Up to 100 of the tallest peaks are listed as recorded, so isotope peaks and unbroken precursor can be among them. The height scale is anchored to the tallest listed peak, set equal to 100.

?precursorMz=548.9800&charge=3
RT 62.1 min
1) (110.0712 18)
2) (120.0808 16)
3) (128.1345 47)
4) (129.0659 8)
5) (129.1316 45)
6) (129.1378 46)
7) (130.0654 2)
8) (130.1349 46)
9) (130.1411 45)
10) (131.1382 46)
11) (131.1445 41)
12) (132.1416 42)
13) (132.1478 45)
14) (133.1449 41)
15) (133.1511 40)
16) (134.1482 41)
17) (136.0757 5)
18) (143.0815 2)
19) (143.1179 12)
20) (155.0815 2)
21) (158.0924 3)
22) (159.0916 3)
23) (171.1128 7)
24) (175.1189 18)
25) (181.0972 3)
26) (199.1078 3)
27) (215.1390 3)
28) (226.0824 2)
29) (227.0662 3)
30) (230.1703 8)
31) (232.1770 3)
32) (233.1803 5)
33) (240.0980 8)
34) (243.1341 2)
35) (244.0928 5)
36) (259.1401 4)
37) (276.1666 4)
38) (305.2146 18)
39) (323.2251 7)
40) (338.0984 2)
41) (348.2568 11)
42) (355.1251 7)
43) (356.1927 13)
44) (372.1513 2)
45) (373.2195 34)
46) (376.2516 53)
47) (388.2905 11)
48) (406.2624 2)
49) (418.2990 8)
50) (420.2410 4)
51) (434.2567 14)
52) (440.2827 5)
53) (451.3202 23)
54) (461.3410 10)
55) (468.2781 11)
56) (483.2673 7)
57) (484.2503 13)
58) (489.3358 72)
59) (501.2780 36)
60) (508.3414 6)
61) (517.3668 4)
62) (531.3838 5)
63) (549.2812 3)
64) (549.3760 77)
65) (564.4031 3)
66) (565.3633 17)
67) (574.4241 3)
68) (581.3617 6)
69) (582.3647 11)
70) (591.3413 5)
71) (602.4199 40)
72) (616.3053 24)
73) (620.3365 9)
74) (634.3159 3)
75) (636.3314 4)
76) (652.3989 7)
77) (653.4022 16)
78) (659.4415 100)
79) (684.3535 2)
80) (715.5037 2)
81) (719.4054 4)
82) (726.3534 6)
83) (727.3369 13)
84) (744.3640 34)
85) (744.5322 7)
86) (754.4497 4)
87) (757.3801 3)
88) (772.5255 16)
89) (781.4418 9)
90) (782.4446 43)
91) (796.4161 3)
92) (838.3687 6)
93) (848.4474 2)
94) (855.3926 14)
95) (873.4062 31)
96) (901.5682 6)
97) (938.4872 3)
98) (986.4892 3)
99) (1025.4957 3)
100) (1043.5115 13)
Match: [TMTpro]-AILGLEQDQPTR
Posterior probability: 0.99
Next best: none close
Mods: a TMTpro tag on the N-terminus
Chemical formula: C65[13C]7H122N18[15N]2O23
Theoretical neutral mass: 1643.9167 Da
Mass error: +0.9 ppm
From protein: Zinc finger protein ZPR1 (Zpr1, A6J476)
Position in protein: 153-164
Organism: Rattus norvegicus
Neutral mass: 1643.918 Da
Order not shown by the fragments: none
Peak identities:
128.13: reporter
129.13: reporter
129.14: reporter
130.13: reporter
130.14: reporter
131.14: reporter
131.14: reporter
132.14: reporter
132.15: reporter
133.14: reporter
133.15: reporter
134.15: reporter
143.12: internal-LG-28
158.09: y1-17
171.11: internal-LG
175.12: y1
181.10: internal-PT-18
199.11: internal-PT
215.14: internal-LE-28
243.13: internal-LE
244.09: internal-QD
259.14: y2-17
276.17: y2
305.21: intact tag
348.26: a1
356.19: y3-17
372.15: internal-QDQ
373.22: y3
376.25: b1
461.34: a2
483.27: y4-18
484.25: y4-17
489.34: b2
501.28: y4
574.42: a3
602.42: b3
616.31: y5
659.44: b4
726.35: y6-18
727.34: y6-17
744.36: y6
744.53: a5
772.53: b5
855.39: y7-18
873.41: y7
901.57: b6
986.49: y8
1025.50: y9-18
1043.51: y9

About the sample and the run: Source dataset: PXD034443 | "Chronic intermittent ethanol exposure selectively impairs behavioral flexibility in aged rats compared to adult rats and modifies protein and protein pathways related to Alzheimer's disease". Sample origin: Rattus norvegicus. Conditions of this sample: material: hippocampus; time: aged (70 weeks old at start); tmt mix: ethanol gavage and water gavage rats; fraction: 3. enzyme=trypsin. These spectra were measured on Q Exactive HF.